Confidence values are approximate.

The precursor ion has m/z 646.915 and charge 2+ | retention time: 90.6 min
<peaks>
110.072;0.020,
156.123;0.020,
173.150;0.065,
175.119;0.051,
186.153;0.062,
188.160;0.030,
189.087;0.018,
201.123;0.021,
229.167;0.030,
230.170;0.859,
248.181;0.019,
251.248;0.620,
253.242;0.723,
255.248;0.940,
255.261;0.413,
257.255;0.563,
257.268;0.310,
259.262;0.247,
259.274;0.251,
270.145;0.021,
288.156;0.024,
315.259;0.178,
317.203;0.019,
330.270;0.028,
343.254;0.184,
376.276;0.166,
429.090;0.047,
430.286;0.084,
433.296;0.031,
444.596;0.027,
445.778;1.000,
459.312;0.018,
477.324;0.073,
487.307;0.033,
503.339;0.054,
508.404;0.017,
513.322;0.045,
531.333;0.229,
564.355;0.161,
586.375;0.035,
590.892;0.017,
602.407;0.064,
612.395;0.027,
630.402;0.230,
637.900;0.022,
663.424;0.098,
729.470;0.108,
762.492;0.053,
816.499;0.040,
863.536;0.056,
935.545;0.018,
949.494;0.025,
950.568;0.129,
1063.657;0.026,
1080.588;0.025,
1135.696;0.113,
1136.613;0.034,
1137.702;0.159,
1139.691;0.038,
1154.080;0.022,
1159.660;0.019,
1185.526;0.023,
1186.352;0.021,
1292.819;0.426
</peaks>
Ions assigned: tag ion = 230.17 | STV-H2O internal = 270.15 | STV internal = 288.16 | a1 = 315.26 | b1 = 343.25 | y1 = 376.28 | b2 = 430.29 | y2-H2O = 459.31 | y2 = 477.32 | a3 = 503.34 | b3-H2O = 513.32 | b3 = 531.33 | y3 = 564.36 | a4 = 602.41 | b4-H2O = 612.40 | b4 = 630.40 | y4 = 663.42 | b5 = 729.47 | y5 = 762.49 | b6 = 816.50 | y6 = 863.54 | y7 = 950.57 | prec = 1292.82
Best match: [TMT6plex]-ISTVVSTK[TMT6plex], probability 0.99
Cleavages seen: 7 of 7
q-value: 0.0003
Organism: Cyprinodon variegatus
Order taken from the database: none

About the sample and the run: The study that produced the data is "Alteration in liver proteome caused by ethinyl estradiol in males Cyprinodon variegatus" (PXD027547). Sample from Cyprinodon variegatus. Experimental condition: run type: fraction series; material: liver; sex: male; TMT mix: 5 ethinyl estradiol 100 ng/L pools and 5 solvent control (DMSO) pools; time: 7 days exposure. Proteins were cut into peptides with trypsin. The instrument in this experiment was LTQ Orbitrap Elite.